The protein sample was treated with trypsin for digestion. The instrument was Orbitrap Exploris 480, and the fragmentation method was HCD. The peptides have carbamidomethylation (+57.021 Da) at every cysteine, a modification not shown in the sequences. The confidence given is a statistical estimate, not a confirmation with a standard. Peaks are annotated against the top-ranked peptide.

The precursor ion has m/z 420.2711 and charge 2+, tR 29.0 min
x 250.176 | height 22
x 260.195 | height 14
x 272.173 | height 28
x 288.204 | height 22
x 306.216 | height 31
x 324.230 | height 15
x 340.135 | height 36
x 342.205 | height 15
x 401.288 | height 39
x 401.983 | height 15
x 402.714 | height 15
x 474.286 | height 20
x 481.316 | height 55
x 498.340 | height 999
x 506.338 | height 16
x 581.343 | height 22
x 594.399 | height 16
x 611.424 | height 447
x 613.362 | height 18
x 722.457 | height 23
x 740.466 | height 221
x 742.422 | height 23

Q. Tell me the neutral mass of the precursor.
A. 838.528 Da, obtained as 2 × (m/z − 1.00728).

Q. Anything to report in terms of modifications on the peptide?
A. No.

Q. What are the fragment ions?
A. y2 at 288.20; y3 at 401.29; y4 at 498.34; y5 at 611.42; y5++ at 306.22; y6 at 740.47; b3 at 342.21; y4-NH3 at 481.32; y5-NH3 at 594.40; y6-H2O at 722.46; internal LPL at 324.23

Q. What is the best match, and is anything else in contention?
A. VELPLLR 90% / VEIPLLR 5%

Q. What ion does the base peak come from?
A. The ion y4 gives the peak at m/z 498.340; it corresponds to the last 4 residues (PLLR), charge 1+.

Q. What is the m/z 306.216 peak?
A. What appears at m/z 306.216 is y5++, namely the last 5 residues (LPLLR), charge 2+.

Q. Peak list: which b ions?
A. b3.